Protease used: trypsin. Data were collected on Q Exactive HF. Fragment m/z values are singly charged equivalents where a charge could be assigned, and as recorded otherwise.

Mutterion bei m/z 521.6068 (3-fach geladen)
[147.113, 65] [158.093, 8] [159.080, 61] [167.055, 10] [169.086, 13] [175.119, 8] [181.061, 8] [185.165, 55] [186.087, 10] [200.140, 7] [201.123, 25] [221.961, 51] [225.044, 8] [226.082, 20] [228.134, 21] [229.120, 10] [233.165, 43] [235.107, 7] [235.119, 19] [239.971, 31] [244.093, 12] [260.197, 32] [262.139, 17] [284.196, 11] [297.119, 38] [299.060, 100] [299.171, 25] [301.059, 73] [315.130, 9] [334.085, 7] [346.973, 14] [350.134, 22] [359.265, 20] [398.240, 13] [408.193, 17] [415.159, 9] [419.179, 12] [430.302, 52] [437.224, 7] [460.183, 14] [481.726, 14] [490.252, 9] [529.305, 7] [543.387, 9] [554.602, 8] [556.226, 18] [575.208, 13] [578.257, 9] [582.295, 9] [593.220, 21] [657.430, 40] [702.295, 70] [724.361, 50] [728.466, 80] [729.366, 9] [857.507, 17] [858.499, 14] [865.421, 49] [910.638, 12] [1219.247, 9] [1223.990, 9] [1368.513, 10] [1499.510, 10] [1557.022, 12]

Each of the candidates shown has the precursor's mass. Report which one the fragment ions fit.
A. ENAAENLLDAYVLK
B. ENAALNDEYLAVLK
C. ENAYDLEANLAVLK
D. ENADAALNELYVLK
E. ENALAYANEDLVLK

Answer C: ENAYDLEANLAVLK. Ion matches (b and y): 5 for A, 7 for B, 11 for C, 5 for D and 5 for E.

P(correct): 0.99
Explained peaks: 147.113 (y1) | 226.082 (b2-H2O) | 244.093 (b2) | 260.197 (y2) | 284.196 (int(LAV)) | 297.119 (b3-H2O) | 299.171 (int(ANL)) | 315.130 (b3) | 350.134 (int(AYD)) | 359.265 (y3) | 398.240 (int(NLAV)) | 430.302 (y4) | 460.183 (b4-H2O) | 543.387 (y5) | 575.208 (b5-H2O) | 593.220 (b5) | 657.430 (y6) | 728.466 (y7) | 857.507 (y8)